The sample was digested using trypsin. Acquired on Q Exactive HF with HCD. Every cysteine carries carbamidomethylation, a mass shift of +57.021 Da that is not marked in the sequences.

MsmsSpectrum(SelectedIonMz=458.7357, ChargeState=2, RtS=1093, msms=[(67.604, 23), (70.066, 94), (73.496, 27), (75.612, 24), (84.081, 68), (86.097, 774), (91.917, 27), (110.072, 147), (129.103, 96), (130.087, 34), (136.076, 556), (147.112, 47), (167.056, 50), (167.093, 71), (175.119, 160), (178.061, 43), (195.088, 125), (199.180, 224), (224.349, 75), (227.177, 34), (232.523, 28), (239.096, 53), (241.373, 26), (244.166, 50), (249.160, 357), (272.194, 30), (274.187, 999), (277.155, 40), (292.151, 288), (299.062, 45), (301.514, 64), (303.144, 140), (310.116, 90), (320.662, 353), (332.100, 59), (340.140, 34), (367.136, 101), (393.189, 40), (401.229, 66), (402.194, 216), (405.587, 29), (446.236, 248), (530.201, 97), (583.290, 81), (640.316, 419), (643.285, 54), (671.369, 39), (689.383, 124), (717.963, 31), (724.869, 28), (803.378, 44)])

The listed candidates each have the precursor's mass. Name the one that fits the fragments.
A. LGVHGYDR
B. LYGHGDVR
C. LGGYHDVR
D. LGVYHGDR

Best fit: B
The counts of b and y ions that match are 3 for A, 11 for B, 5 for C and 3 for D.

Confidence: 99%
Peak identities:
- 274.187: y2
- 86.097: imm L/I
- 136.076: imm Y
- 640.316: y6
- 249.160: a2
- 320.662: y6(2+)
- 292.151: y5(2+)
- 446.236: y4
- 402.194: y7(2+)
- 175.119: y1
- 110.072: imm H
- 195.088: int(GH)
- 367.136: int(GHGD)
- 310.116: int(HGD)
- 583.290: y5
- 167.093: int(GH-CO)
- 643.285: b6
- 803.378: y7
- 393.189: y7-H2O(2+)
- 277.155: b2